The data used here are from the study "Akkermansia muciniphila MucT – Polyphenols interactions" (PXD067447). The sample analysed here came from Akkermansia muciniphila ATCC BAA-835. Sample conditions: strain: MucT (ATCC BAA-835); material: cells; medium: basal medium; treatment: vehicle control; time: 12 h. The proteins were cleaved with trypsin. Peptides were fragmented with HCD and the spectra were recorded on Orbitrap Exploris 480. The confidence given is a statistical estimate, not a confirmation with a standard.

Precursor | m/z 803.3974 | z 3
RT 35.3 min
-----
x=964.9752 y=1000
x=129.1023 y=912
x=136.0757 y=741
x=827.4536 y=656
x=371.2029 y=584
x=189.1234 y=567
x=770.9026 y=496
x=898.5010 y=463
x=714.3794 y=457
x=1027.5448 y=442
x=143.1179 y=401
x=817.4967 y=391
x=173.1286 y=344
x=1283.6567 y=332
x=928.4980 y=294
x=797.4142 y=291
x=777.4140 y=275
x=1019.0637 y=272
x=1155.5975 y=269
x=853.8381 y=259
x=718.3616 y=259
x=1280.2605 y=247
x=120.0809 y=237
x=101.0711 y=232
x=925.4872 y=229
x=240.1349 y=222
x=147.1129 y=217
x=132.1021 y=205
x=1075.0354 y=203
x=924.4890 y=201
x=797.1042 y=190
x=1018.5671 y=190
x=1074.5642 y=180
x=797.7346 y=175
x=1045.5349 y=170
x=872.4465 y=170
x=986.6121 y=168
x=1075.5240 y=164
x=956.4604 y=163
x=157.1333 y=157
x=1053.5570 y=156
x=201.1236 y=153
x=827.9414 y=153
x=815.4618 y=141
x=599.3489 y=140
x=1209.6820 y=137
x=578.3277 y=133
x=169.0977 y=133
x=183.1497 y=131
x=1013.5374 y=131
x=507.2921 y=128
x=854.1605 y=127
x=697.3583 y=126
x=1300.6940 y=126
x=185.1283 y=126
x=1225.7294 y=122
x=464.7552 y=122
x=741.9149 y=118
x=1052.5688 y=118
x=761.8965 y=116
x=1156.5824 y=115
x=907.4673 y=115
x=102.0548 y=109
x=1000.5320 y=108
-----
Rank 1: RVTLEDLAEQQKEIGCDYGAGI [99%]
PTMs: none; Formula: C102H166N28O37S; Monoisotopic mass: 2407.1689 Da; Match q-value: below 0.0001; Protein match: Transcriptional regulator, BadM/Rrf2 family (Amuc_2012, B2UP51); Position in protein: 126-147
What each peak is:
101.07,imm Q
102.05,imm E
120.08,b2-NH3²⁺
132.10,y1
136.08,imm Y
157.13,internal LA-CO
173.13,internal VT-CO
185.13,internal LA
189.12,y2
201.12,internal VT
599.35,b5
697.36,b6-NH3
714.38,b6
761.90,b13-H2O²⁺
770.90,b13²⁺
898.50,b8
907.47,b16²⁺
956.46,b17-NH3²⁺
964.98,b17²⁺
1027.54,b9
1155.60,b10
1283.66,b11